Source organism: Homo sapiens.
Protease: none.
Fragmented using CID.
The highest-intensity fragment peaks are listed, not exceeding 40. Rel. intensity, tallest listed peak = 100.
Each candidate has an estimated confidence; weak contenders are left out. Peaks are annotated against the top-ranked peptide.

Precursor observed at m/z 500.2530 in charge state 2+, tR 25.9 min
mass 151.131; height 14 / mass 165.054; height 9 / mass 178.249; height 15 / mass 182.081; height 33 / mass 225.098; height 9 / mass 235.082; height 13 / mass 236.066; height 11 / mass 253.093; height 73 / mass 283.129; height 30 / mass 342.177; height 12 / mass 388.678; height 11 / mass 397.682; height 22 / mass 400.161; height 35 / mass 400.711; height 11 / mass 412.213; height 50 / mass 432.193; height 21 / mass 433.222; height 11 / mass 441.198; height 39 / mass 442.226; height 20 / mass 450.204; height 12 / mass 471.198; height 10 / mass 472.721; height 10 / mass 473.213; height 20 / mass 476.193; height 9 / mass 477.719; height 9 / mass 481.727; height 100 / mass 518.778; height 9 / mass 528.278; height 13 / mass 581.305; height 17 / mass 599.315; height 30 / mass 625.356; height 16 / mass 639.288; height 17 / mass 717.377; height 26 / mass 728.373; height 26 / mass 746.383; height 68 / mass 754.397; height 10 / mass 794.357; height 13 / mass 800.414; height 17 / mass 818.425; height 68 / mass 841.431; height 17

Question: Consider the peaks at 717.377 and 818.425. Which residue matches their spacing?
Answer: The spacing comes out at 101.048. That corresponds to threonine (T), residue mass 101.048.

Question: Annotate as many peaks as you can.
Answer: 182.08 is y1, 283.13 is y2, 400.71 is b8-H2O^2+, 412.21 is y7-H2O^2+, 476.19 is b5, 625.36 is y5, 717.38 is b7, 754.40 is y6, 800.41 is b8-H2O, 818.43 is b8, 841.43 is y7

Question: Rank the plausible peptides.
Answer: TGSETKITY (0.99)
Likely co-fragmented peptide: DHFASVHSV, 2+, precursor 499.74. Ions: 253.09 is b2, 342.18 is y3, 400.16 is b3, 471.20 is b4, 528.28 is y5, 599.32 is y6, 746.38 is y7, 794.36 is b7